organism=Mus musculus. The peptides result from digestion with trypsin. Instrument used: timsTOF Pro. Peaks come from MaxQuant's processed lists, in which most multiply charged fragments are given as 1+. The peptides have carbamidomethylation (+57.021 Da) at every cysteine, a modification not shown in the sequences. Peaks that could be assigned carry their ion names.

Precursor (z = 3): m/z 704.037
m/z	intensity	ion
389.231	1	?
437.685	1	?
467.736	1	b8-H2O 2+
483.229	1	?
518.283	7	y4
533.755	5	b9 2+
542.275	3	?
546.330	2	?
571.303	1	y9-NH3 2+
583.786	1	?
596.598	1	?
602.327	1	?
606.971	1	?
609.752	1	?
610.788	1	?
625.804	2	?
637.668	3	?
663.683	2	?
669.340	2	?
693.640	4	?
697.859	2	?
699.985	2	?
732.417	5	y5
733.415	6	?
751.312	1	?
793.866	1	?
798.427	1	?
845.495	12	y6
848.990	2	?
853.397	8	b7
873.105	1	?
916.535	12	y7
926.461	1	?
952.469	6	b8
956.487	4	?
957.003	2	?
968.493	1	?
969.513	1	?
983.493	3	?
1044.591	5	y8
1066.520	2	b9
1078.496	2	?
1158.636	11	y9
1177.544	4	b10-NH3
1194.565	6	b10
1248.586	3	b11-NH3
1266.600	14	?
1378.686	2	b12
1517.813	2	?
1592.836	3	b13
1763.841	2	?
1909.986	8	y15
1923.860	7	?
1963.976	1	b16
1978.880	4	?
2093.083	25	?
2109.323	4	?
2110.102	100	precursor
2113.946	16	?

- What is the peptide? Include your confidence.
  TVQQHQMVNQALK[hydroxyisobutyryl]EEIK [0.90]